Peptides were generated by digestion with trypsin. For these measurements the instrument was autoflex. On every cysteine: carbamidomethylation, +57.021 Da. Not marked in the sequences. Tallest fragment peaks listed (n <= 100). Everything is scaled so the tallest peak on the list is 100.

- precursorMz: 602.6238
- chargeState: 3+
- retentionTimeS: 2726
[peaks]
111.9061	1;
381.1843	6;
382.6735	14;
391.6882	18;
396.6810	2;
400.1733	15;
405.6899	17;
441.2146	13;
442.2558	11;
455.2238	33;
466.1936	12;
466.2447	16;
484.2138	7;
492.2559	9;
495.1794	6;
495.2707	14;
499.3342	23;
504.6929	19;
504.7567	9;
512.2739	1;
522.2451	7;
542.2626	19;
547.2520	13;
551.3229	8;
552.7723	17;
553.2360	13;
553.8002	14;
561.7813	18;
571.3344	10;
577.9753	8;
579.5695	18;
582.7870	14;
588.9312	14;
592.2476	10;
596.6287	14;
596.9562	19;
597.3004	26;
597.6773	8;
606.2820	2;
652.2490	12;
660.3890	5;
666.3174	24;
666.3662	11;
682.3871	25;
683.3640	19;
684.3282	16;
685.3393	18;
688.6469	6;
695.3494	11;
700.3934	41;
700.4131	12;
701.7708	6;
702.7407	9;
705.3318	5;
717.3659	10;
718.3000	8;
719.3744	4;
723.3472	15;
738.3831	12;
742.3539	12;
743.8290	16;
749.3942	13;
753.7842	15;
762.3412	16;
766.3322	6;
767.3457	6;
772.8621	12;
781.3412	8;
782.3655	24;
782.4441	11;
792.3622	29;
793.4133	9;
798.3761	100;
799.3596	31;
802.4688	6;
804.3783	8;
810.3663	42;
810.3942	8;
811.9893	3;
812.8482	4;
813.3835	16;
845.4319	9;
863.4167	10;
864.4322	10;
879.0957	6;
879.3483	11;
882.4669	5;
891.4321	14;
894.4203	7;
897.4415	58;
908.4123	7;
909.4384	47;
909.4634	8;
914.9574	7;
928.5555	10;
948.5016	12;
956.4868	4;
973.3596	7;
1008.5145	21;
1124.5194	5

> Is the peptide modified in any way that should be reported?
Yes. Present: phosphorylation on S15.

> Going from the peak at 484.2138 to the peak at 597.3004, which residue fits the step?
The gap comes to 113.0866. The residue that fits is leucine or isoleucine (L/I), residue mass 113.0841.

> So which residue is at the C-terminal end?
The residue is lysine (K).

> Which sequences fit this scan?
SSPHGSLGSVVNSLS(ph)GLK (99%)

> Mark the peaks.
y4 484.2138, y5 +L 597.3004, y6 +S 684.3282, y7 +N 798.3761, y8 +V 897.4415, b6 553.2360, b7 +L 666.3174, b8 +G 723.3472, b9 +S 810.3663, b9²⁺ 405.6899, b10 +V 909.4384, b10²⁺ 455.2238, b11 +V 1008.5145, b11²⁺ 504.7567, b12²⁺ +N 561.7813, y7-H3PO4 700.3934, y7-NH3 781.3412, b8-H2O 705.3318, b9-H2O 792.3622, b9-H2O²⁺ 396.6810, b10-H2O 891.4321, b12-H2O²⁺ 552.7723, a8 695.3494, prec-H2O³⁺ 596.6287, prec-NH3³⁺ 596.9562, int(PHGSL) 492.2559

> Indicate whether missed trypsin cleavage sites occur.
Zero missed sites.

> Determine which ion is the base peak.
The annotation at m/z 798.3761 is y7, which stands for the last 7 residues (NSLSGLK), charge 1+.